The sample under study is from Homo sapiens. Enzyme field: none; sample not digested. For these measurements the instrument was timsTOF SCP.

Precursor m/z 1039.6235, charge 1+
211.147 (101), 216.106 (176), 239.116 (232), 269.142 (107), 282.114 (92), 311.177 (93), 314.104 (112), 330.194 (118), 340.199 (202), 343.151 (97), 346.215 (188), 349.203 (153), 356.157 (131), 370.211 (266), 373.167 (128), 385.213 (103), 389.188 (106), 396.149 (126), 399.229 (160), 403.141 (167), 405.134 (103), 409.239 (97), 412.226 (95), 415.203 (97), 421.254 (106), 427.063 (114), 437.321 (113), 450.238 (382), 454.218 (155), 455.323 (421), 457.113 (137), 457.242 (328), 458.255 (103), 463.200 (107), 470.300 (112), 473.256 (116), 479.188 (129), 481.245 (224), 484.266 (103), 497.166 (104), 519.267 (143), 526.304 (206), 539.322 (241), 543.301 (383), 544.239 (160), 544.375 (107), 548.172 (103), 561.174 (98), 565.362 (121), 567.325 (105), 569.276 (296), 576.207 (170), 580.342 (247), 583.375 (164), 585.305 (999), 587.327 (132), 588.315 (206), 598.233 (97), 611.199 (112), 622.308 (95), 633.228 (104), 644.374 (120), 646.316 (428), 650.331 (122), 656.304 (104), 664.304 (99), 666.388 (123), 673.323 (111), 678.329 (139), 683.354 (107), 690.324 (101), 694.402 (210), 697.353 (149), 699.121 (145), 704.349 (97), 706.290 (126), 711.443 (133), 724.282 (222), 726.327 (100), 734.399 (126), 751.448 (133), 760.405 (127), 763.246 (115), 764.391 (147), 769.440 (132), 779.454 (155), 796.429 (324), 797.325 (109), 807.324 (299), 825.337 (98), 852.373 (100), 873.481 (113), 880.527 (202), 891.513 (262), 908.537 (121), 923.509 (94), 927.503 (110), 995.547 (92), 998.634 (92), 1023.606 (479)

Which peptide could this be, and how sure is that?
SQLQQPLLI
Certainty: 0.99

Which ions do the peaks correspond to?
y4 at 455.323, y5 at 583.375, y6 at 711.443, b2 at 216.106, b4 at 457.242, b5 at 585.305, b8 at 908.537, y4-H2O at 437.321, y6-NH3 at 694.402, b8-NH3 at 891.513, a8 at 880.527

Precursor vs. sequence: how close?
Referenced to the computed m/z of 1039.6146, the error is +8.5 ppm.

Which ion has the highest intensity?
m/z 585.305 corresponds to b5, i.e. the first 5 residues (SQLQQ), charge 1+.